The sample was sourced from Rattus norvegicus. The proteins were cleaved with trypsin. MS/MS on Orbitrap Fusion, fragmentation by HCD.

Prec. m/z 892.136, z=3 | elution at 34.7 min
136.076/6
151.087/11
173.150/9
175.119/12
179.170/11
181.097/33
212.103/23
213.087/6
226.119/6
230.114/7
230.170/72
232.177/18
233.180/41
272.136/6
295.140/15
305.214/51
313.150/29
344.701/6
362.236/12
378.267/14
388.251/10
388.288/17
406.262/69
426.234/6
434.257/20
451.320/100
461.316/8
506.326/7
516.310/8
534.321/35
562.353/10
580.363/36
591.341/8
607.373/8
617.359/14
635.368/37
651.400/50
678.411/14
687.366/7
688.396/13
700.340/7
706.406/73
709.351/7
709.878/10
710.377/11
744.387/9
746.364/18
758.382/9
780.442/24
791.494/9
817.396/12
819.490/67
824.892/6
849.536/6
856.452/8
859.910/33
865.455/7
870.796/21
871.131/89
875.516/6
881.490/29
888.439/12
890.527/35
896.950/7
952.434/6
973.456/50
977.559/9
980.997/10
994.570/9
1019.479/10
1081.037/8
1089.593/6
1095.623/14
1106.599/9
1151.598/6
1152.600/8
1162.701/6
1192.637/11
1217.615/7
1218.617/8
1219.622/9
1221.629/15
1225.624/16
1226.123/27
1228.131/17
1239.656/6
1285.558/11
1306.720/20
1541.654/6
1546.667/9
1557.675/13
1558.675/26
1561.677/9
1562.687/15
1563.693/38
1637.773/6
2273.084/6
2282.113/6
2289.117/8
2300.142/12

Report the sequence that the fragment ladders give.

The 3+ precursor at m/z 892.136 corresponds to a neutral mass of 2673.386 Da.

y-ion ladder, read starting at the C-terminus, from H2O plus a proton (19.018):
y1 451.320: +432.302 = K(+304.21)
y2 580.363: +129.043 = E
y3 651.400: +71.037 = A
y4 780.442: +129.042 = E
y5 881.490: +101.048 = T
y6 994.570: +113.080 = L/I
y7 1095.623: +101.053 = T
y9 1306.720: +211.097 = a gap that may be N + P (this step gives no order)
From: last y ion; to: whole peptide (MH+); difference: 1367.67 = residues not identified by this step

b series | from N-terminus | start H+ (1.007):
b1 406.262: +405.255 = T with the terminal +304.21
b2 534.321: +128.059 = Q
b3 635.368: +101.047 = T
b4 706.406: +71.038 = A
b5 819.490: +113.084 = L/I
b6 890.527: +71.037 = A
b7 977.559: +87.032 = S
b8 1106.599: +129.040 = E
b9 1221.629: +115.030 = D

Joining the ladders at b 1221.629 and y 1306.720: 147.05 = M(+15.99)

These steps get as far as (tmtpro)-TQTALASEDM(ox)[211.097]TLTEAEK(tmtpro), leaving the gaps open. L is written for L/I.

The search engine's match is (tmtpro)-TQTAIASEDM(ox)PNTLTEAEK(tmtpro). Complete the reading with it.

The gap of 211.097 is PN, calculated 211.096.
The whole peptide comes to 2673.366 Da, against 2673.386 measured.

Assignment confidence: 0.90
Labelled peaks: 295.140 (PNT-H2O internal), 305.214 (intact tag), 313.150 (PNT internal), 378.267 (a1), 406.262 (b1), 426.234 (PNTL internal), 451.320 (y1), 506.326 (a2), 516.310 (b2-H2O), 534.321 (b2), 562.353 (y2-H2O), 580.363 (y2), 607.373 (a3), 617.359 (b3-H2O), 635.368 (b3), 651.400 (y3), 678.411 (a4), 688.396 (b4-H2O), 706.406 (b4), 780.442 (y4), 791.494 (a5), 819.490 (b5), 870.796 (parent-CH4SO+++), 881.490 (y5), 890.527 (b6), 977.559 (b7), 994.570 (y6), 1095.623 (y7), 1106.599 (b8), 1192.637 (y8-NH3), 1221.629 (b9), 1306.720 (y9)